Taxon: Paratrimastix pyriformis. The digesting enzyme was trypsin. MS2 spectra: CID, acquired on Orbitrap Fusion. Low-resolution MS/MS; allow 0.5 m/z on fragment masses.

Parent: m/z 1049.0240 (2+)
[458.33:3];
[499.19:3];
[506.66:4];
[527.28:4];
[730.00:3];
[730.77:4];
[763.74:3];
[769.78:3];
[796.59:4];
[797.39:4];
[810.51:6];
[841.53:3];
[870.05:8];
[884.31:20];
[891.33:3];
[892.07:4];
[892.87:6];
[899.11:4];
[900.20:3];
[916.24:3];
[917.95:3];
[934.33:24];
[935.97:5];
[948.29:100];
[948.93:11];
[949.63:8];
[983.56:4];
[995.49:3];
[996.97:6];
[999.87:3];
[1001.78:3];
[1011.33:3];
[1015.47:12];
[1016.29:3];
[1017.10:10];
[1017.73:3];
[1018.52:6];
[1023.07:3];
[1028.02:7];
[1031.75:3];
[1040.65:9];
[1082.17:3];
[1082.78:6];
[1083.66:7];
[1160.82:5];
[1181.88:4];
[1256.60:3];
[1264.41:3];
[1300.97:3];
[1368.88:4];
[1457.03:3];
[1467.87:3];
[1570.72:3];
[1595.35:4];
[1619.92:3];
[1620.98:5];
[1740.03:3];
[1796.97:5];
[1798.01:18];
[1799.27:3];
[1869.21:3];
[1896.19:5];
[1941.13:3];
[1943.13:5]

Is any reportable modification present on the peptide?
Yes, specifically a TMT 6/10/11-plex tag on the N-terminus.

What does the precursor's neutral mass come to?
The m/z less the proton mass (1.00728), all multiplied by 2, is 2096.033 Da.

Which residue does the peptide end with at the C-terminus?
Residue: serine (S).

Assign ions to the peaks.
948.29 → b15++
884.31 → b14++
1796.97 → y16
527.28 → b3
499.19 → a3
1570.72 → y14
1619.92 → b13
841.53 → b6
1256.60 → y11

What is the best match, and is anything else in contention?
[+229.1629]-APEASRPWGFGAYFQPS (prob. 0.99)